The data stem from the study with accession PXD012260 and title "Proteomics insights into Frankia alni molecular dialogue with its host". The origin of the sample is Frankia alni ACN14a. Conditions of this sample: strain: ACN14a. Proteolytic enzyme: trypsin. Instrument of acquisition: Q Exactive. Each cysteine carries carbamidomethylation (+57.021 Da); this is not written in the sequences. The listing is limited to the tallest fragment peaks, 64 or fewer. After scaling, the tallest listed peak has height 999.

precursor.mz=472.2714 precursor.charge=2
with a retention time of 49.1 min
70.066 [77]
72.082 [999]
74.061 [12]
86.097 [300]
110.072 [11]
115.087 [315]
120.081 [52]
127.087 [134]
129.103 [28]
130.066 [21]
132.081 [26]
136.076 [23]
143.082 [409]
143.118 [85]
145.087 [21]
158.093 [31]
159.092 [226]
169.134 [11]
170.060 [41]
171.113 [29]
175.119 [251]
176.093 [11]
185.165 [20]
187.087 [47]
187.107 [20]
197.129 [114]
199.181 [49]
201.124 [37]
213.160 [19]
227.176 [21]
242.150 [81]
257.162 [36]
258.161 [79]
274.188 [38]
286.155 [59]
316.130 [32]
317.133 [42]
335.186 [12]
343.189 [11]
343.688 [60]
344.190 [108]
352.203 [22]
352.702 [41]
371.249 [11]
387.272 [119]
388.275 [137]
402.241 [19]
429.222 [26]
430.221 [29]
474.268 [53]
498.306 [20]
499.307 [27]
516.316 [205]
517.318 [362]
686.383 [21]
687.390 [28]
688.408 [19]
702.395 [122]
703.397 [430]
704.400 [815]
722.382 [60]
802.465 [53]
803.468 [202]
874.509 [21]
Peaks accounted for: 175.119: y1; 274.188: y2; 387.272: y3; 516.316: y4; 702.395: y5; 143.082: b2; 242.150: b3; 158.093: y1-NH3; 257.162: y2-NH3; 498.306: y4-H2O; 343.189: y5-NH3^2+; 115.087: a2; 143.118: int(AV-CO); 171.113: int(AV); 185.165: int(LV-CO); 213.160: int(LV); 258.161: int(VW-CO); 286.155: int(VW); 316.130: int(WE); 72.082: immonium V; 86.097: immonium L/I; 159.092: immonium W
Sequences that fit:
  AAVWELVR (prob. 0.99)
Elemental formula: C44H70N12O11 | Precursor error: -0.5 ppm | Explained intensity: 51% | Backbone bonds with an ion: 6 of 7 | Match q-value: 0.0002 | Source protein: Uncharacterized protein (FRAAL5839, Q0RDJ8) | Location: 146-153 | Taxon: Frankia alni | Neutral mass: 942.528 Da | Residues the ladder does not order: none